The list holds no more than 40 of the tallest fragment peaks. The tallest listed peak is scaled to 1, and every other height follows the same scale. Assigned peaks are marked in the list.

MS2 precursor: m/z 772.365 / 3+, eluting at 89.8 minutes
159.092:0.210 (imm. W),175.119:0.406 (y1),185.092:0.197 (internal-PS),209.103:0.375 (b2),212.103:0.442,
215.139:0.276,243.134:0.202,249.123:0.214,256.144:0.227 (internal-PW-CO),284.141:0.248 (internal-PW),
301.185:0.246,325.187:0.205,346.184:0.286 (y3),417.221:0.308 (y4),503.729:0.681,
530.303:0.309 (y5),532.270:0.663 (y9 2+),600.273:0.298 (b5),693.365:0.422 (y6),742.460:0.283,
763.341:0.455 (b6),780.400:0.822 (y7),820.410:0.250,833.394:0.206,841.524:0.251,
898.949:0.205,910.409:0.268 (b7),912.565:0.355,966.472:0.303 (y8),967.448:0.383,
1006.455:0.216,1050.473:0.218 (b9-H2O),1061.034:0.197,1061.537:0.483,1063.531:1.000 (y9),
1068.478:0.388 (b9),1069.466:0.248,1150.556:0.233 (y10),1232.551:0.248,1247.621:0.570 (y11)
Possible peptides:
  AHIDYYFGTPSPWSYLAGNR - secure
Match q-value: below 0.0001
Protein's organism: Paracoccus denitrificans
Precursor neutral mass: 2314.073 Da

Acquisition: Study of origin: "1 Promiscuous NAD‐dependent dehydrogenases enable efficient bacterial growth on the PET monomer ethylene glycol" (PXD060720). Material from Paracoccus denitrificans SD1 was analysed. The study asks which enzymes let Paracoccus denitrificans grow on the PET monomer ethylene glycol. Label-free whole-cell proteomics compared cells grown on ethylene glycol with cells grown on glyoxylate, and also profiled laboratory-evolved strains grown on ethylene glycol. The sample: material: cells. Proteins were subjected to digestion with trypsin. The measurements used Orbitrap Exploris 480 as the mass spectrometer and HCD for fragmentation.